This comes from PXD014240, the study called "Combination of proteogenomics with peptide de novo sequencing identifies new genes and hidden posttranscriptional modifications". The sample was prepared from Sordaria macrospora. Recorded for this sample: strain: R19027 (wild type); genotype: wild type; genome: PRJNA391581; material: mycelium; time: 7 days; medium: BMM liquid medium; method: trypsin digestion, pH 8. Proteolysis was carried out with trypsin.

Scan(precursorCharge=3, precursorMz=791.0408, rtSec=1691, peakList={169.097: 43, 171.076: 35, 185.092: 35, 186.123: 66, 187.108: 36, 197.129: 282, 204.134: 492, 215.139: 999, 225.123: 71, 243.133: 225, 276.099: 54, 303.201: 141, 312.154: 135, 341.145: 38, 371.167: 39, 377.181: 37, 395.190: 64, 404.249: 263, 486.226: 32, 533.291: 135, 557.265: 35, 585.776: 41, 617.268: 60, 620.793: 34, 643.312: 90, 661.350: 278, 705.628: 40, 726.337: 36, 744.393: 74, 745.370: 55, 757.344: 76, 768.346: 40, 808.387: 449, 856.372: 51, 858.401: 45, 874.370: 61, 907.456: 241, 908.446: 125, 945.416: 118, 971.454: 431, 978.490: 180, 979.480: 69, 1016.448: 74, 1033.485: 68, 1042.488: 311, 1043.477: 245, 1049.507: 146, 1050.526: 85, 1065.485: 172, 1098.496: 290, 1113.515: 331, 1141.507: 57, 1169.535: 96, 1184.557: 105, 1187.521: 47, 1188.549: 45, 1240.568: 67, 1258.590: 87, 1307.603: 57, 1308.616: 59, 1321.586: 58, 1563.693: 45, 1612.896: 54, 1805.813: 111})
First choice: EISTGQQDKEAAAAYM[Oxidation]QETVGK
How sure: very high, 99%
Competing matches: none found
Matched intensity: 64%
Backbone bonds with an ion: 11 of 21
Precursor neutral mass: 2370.101 Da
Stretches of unproven order: E1-I2, S3-A11, G21-K22
Ions assigned:
  215.139 a2
  204.134 y2
  808.387 y7
  971.454 y8
  1113.515 y10
  1042.488 y9
  1098.496 b10-H2O
  661.350 y6
  404.249 y4
  243.133 b2
  978.490 y9-CH4SO
  303.201 y3
  312.154 b3-H2O
  533.291 y5
  1184.557 y11
  1169.535 b11-H2O
  1258.590 b12
  225.123 b2-H2O
  1240.568 b12-H2O
  186.123 y2-H2O
  276.099 internal-M[Oxidation]Q
  377.181 internal-AAAY
  187.108 y2-NH3
  726.337 b7-H2O
  557.265 y10^2
  620.793 b12-H2O^2
  486.226 y8^2